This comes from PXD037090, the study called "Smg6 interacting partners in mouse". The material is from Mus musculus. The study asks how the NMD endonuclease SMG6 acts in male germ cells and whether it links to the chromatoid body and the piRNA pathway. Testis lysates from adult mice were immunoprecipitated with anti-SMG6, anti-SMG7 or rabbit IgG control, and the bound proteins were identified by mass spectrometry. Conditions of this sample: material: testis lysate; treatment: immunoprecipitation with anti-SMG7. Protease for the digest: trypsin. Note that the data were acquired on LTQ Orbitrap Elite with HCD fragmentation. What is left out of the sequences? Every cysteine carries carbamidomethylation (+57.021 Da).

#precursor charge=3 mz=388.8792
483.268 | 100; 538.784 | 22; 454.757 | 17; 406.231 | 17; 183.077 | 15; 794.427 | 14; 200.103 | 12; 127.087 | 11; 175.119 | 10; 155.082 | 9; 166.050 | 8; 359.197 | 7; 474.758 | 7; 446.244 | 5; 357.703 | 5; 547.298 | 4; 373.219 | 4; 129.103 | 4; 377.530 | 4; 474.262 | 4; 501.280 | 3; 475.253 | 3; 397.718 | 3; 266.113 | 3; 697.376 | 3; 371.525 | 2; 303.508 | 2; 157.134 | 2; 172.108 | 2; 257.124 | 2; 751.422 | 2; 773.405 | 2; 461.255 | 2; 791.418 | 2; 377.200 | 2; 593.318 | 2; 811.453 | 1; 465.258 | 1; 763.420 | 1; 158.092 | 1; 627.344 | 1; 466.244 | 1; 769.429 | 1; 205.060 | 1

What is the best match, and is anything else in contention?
{"AQGPPGRQPTR": "99%"}

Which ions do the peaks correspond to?
483.268 = y9++; 538.784 = y10-NH3++; 454.757 = y8++; 406.231 = y7++; 183.077 = b2-NH3; 794.427 = y7-NH3; 200.103 = b2; 127.087 = internal-GP-CO; 175.119 = y1; 155.082 = internal-GP; 474.758 = y9-NH3++; 446.244 = y8-NH3++; 357.703 = y6++; 547.298 = y10++; 373.219 = y3; 474.262 = y9-H2O++; 501.280 = y4; 397.718 = y7-NH3++; 697.376 = y6-NH3; 303.508 = y8+++; 172.108 = a2; 257.124 = b3; 811.453 = y7; 158.092 = y1-NH3